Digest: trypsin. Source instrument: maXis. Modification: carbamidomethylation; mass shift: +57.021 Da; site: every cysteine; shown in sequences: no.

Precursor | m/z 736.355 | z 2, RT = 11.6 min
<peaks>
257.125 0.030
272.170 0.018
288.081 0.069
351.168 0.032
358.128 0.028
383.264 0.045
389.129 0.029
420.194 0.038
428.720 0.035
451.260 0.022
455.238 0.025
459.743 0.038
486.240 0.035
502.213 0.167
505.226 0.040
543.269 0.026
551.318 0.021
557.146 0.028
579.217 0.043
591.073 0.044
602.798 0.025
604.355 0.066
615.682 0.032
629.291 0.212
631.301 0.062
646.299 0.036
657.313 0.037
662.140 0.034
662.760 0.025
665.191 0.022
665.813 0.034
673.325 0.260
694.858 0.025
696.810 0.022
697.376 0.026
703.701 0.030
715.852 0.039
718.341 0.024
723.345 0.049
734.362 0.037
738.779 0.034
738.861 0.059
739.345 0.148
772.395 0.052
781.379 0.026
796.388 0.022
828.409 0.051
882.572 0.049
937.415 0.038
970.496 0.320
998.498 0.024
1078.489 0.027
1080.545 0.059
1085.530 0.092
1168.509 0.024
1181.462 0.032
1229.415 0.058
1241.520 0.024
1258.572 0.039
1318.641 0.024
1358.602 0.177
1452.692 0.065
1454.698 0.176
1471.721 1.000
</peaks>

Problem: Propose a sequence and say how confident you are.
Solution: LTDGDPTVGETNPR (prob. 0.99)

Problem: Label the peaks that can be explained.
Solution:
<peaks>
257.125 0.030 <unknown>
272.170 0.018 <y2>
288.081 0.069 <internal-DGD>
351.168 0.032 <unknown>
358.128 0.028 <unknown>
383.264 0.045 <unknown>
389.129 0.029 <internal-TDGD>
420.194 0.038 <unknown>
428.720 0.035 <y8-NH3++>
451.260 0.022 <unknown>
455.238 0.025 <unknown>
459.743 0.038 <unknown>
486.240 0.035 <unknown>
502.213 0.167 <b5>
505.226 0.040 <unknown>
543.269 0.026 <y10++>
551.318 0.021 <unknown>
557.146 0.028 <unknown>
579.217 0.043 <unknown>
591.073 0.044 <unknown>
602.798 0.025 <unknown>
604.355 0.066 <unknown>
615.682 0.032 <unknown>
629.291 0.212 <y12++>
631.301 0.062 <unknown>
646.299 0.036 <unknown>
657.313 0.037 <unknown>
662.140 0.034 <unknown>
662.760 0.025 <unknown>
665.191 0.022 <unknown>
665.813 0.034 <unknown>
673.325 0.260 <y6>
694.858 0.025 <unknown>
696.810 0.022 <unknown>
697.376 0.026 <unknown>
703.701 0.030 <unknown>
715.852 0.039 <unknown>
718.341 0.024 <unknown>
723.345 0.049 <unknown>
734.362 0.037 <unknown>
738.779 0.034 <unknown>
738.861 0.059 <unknown>
739.345 0.148 <unknown>
772.395 0.052 <y7>
781.379 0.026 <b8-H2O>
796.388 0.022 <unknown>
828.409 0.051 <unknown>
882.572 0.049 <unknown>
937.415 0.038 <unknown>
970.496 0.320 <y9>
998.498 0.024 <unknown>
1078.489 0.027 <unknown>
1080.545 0.059 <unknown>
1085.530 0.092 <y10>
1168.509 0.024 <unknown>
1181.462 0.032 <unknown>
1229.415 0.058 <unknown>
1241.520 0.024 <unknown>
1258.572 0.039 <unknown>
1318.641 0.024 <unknown>
1358.602 0.177 <y13>
1452.692 0.065 <unknown>
1454.698 0.176 <unknown>
1471.721 1.000 <unknown>
</peaks>